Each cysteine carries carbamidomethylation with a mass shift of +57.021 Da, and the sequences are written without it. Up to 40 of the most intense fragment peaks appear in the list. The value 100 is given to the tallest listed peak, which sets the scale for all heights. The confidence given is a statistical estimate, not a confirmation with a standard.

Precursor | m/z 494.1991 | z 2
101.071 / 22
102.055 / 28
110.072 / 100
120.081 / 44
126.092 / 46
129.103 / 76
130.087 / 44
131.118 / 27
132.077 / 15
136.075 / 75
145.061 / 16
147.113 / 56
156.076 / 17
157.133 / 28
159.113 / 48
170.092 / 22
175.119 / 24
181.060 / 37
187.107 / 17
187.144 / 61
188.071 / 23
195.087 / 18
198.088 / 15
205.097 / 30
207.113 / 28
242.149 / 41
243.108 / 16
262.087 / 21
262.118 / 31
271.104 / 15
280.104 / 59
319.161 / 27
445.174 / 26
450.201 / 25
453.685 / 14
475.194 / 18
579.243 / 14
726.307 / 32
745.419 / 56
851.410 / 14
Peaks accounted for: 147.113 y1, 319.161 y3, 450.201 y4, 579.243 y5, 726.307 y6, 262.087 b2, 129.103 y1-H2O, 130.087 y1-NH3, 198.088 b2-CH4SO, 102.055 imm E, 120.081 imm F
Potential peptides:
#1 NM[Oxidation]FEMGDK	99%
Mods: oxidation on M2 | Chemical formula: C40H62N10O15S2 | Explained intensity: 29% | Bond coverage: 5 of 7 | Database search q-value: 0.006 | Neutral mass: 986.384 Da | Stretches of unproven order: N1-M2, G6-D7

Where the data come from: Protease for the digest: trypsin. Mass spectrometer Q Exactive HF, fragmentation HCD.